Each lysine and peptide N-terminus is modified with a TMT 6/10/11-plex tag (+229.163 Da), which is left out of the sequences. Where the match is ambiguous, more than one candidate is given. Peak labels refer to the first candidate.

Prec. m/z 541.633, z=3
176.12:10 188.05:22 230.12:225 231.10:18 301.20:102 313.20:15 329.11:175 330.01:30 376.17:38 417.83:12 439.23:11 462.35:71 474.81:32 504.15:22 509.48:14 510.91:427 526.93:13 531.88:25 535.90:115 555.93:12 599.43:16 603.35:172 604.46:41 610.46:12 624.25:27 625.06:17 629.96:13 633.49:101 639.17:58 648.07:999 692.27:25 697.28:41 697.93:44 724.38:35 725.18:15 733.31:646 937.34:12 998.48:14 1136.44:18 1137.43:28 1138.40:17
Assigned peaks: no assignments
Matches: unknown

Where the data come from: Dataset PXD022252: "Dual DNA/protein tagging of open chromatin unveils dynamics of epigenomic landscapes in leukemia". The sample was taken from Homo sapiens. The sample: material: nuclear lysate; extract: streptavidin enrichment of biotin-tagged chromatin proteins. Proteolysis was carried out with trypsin. Mass spectrometer: LTQ Orbitrap. Fragmentation method: CID. The fragment scans are low resolution (about ±0.5 m/z).